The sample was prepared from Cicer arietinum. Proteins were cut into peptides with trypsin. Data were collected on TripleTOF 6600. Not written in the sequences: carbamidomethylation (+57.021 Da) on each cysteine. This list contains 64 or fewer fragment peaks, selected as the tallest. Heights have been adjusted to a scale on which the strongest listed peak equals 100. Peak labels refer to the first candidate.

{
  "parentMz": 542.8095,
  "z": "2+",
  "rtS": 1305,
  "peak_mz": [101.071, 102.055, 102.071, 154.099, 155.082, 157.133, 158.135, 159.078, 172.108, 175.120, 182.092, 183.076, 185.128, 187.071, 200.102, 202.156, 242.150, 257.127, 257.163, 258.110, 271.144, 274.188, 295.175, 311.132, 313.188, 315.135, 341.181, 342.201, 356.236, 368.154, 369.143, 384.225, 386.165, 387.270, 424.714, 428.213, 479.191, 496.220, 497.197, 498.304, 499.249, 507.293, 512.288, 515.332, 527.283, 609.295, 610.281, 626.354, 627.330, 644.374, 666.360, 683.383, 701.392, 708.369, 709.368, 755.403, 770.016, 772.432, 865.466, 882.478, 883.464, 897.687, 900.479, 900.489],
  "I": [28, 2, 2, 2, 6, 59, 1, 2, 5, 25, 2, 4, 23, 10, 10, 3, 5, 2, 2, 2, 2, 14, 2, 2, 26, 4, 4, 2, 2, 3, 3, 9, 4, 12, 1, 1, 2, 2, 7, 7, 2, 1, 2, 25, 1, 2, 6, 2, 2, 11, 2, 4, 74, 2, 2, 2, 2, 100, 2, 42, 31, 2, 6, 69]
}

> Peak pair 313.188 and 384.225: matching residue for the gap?
Between the peaks lies a gap of 71.037, matching alanine (A), for which the residue mass is 71.037.

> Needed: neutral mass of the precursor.
From (m/z − 1.00728) × 2 we get 1083.604 Da.

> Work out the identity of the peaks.
ion	m/z
imm(Q)	101.07
imm(E)	102.06
a2	157.13
a2 isotope	158.14
internal-GE-CO	159.08
internal-QA-CO	172.11
y1	175.12
b2	185.13
internal-GE	187.07
internal-QA	200.10
internal-IQ	242.15
internal-QAG	257.13
y2-NH3	257.16
internal-EQ	258.11
y2	274.19
b3-H2O	295.18
b3	313.19
b4	384.23
internal-QAGE	386.17
y3	387.27
internal-GEQL	428.21
y4-NH3	498.30
y9++	507.29
y4	515.33
y5	644.37
y6-H2O	683.38
y6	701.39
y7-NH3	755.40
y7	772.43
y8-H2O	882.48
y8-NH3	883.46
y8	900.49

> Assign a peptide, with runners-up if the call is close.
AIQAGEQLVR (0.99)

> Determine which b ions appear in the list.
b2, b3 and b4.